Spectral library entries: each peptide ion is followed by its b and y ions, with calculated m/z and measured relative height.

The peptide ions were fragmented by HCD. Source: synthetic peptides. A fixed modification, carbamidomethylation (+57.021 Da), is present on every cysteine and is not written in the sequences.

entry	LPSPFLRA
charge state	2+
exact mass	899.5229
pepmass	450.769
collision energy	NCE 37
         m/z    Intensity   Annotation
     211.144         0.12           b2
     298.176         0.03           b3
     302.184         0.34         y5^2
     359.240         0.14           y3
     506.309         0.37           y4
     603.361         1.00           y5
     690.393         0.70           y6
     787.446         0.27           y7

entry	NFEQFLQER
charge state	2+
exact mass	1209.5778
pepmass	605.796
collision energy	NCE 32
         m/z    Intensity   Annotation
     175.119         0.11           y1
     262.119         0.27           b2
     304.162         0.07           y2
     391.161         0.18           b3
     432.220         0.25           y3
     545.304         0.32           y4
     692.373         0.50           y5
     820.431         0.66           y6
     949.474         1.00           y7
    1096.542         0.03           y8

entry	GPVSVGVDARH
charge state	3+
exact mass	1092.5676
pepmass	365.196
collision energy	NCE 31
         m/z    Intensity   Annotation
     155.081         0.73           b2
     156.077         0.20           y1
     192.111         0.14         y3^2
     249.625         0.07         y4^2
     254.150         0.05           b3
     299.159         0.04         y5^2
     312.178         0.06           y2
     327.670         0.14         y6^2
     341.182         0.03           b4
     377.204         0.09         y7^2
     383.215         0.64           y3
     420.720         0.04         y8^2
     440.250         0.03           b5
     498.242         0.67           y4
     597.310         0.11           y5
     654.332         1.00           y6
     753.400         0.13           y7
     840.432         0.14           y8

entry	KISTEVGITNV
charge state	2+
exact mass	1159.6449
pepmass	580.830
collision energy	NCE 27
         m/z    Intensity   Annotation
     118.086         0.10           y1
     232.129         0.43           y2
     242.186         0.03           b2
     329.218         0.04           b3
     333.177         0.35           y3
     358.203         0.07         b7^2
     414.745         0.06         b8^2
     430.266         0.05           b4
     446.261         0.02           y4
     465.269         0.10         b9^2
     503.282         0.04           y5
     522.290         0.03        b10^2
     559.309         0.14           b5
     602.351         0.04           y6
     658.377         0.42           b6
     715.398         0.65           b7
     828.483         1.00           b8
     929.530         0.56           b9
    1043.573         0.26          b10

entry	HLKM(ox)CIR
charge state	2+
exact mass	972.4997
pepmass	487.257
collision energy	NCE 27
         m/z    Intensity   Annotation
     175.119         0.11           y1
     251.150         1.00           b2
     288.203         0.05           y2
     362.186         0.05         y5^2
     379.245         0.04           b3
     418.728         0.20         y6^2
     448.234         0.05           y3
     595.269         0.16           y4
     723.364         0.86           y5
     799.395         0.03           b6
     836.448         0.30           y6

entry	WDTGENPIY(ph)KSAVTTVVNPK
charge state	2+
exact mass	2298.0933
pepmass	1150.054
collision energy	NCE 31
         m/z    Intensity   Annotation
     147.113         0.15           y1
     244.166         1.00           y2
     358.208         0.63           y3
     457.277         0.26           y4
     556.345         0.15           y5
     703.268         0.24           b6
     758.441         0.34           y7
     798.923         0.37        y14^2
     855.945         0.20        y15^2
     857.509         0.13           y8
     913.405         0.16           b8
     928.546         0.17           y9
     948.977         0.17        y17^2
     999.501         0.29        y18^2
    1015.578         0.30          y10
    1143.673         0.20          y11
    1156.435         0.17           b9
    1386.703         0.14          y12
    1596.840         0.22          y14

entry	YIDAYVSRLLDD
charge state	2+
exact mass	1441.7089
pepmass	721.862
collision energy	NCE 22
         m/z    Intensity   Annotation
     134.045         0.01           y1
     249.072         0.39           y2
     277.155         0.46           b2
     362.156         0.15           y3
     392.182         0.30           b3
     463.219         0.25           b4
     475.240         0.09           y4
     484.745         0.15         b8^2
     541.287         0.23         b9^2
     597.830         0.18        b10^2
     626.282         0.22           b5
     631.341         0.12           y5
     640.330         0.03        y11^2
     655.343         0.31        b11^2
     718.373         0.49           y6
     725.350         0.16           b6
     812.383         0.04           b7
     817.441         0.56           y7
     968.484         0.17           b8
     980.505         0.48           y8
    1051.542         0.22           y9
    1081.568         0.35           b9
    1166.569         1.00          y10
    1194.652         0.34          b10
    1279.653         0.03          y11

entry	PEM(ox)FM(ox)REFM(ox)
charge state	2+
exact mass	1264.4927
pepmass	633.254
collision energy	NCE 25
         m/z    Intensity   Annotation
     166.053         0.78           y1
     227.103         1.00           b2
     313.122         0.42           y2
     374.138         0.67           b3
     412.675         0.06         b6^2
     442.164         0.05           y3
     446.688         0.04         y6^2
     477.196         0.26         b7^2
     520.206         0.19         y7^2
     521.206         0.13           b4
     550.731         0.70         b8^2
     584.727         0.21         y8^2
     598.265         0.38           y4
     668.242         0.09           b5
     745.301         0.25           y5
     824.343         0.05           b6
     892.369         0.73           y6
     953.386         0.28           b7
    1039.405         0.94           y7
    1100.454         0.43           b8
    1168.447         0.38           y8

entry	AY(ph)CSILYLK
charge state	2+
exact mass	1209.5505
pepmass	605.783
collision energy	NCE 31
         m/z    Intensity   Annotation
     147.113         0.42           y1
     260.197         0.44           y2
     315.074         1.00           b2
     423.260         0.57           y3
     448.749         0.06         y7^2
     475.105         0.23           b3
     536.344         0.47           y4
     562.137         0.10           b4
     649.428         0.17           y5
     675.221         0.08           b5
     736.460         0.54           y6
     788.305         0.11           b6
     896.491         0.89           y7
     951.368         0.03           b7
    1139.521         0.20           y8

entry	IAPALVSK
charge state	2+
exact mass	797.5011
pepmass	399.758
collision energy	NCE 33
         m/z    Intensity   Annotation
     147.113         0.20           y1
     185.128         0.42           b2
     234.145         0.49           y2
     282.181         0.94           b3
     307.697         1.00         y6^2
     333.213         0.39           y3
     353.218         0.06           b4
     446.297         0.43           y4
     517.334         0.62           y5
     614.387         0.81           y6
     685.424         0.17           y7

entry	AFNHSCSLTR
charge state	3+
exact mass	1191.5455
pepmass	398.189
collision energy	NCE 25
         m/z    Intensity   Annotation
     175.119         0.07           y1
     219.113         0.12           b2
     276.167         0.17           y2
     362.176         0.03         y6^2
     389.251         0.14           y3
     430.706         0.36         y7^2
     470.215         0.13           b4
     476.283         0.26           y4
     487.727         1.00         y8^2
     557.247         0.02           b5
     561.261         0.80         y9^2
     636.313         0.15           y5
     723.345         0.36           y6
     804.309         0.02           b7
     860.404         0.06           y7